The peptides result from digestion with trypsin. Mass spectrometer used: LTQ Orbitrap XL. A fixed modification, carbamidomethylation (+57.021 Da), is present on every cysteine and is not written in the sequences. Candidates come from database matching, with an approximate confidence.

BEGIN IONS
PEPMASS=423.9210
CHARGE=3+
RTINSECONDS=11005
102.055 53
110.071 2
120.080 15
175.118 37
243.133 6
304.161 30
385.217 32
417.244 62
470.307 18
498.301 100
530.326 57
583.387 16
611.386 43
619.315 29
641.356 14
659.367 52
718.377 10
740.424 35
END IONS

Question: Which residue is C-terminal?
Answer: Arginine [R].

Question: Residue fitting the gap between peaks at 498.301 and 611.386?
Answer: They sit 113.085 apart, and that matches leucine or isoleucine (L/I) (residue mass 113.084).

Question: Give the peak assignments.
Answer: 102.055 imm(E), 175.118 y1, 243.133 int(LE), 304.161 y2, 385.217 b3, 417.244 y3, 470.307 a4, 498.301 b4, 530.326 y4, 583.387 a5, 611.386 b5, 641.356 y5-H2O, 659.367 y5, 740.424 b6

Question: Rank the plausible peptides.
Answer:
1. REVLLELLER (confidence 0.99)

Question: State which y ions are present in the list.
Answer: y1, y2, y3, y4 and y5.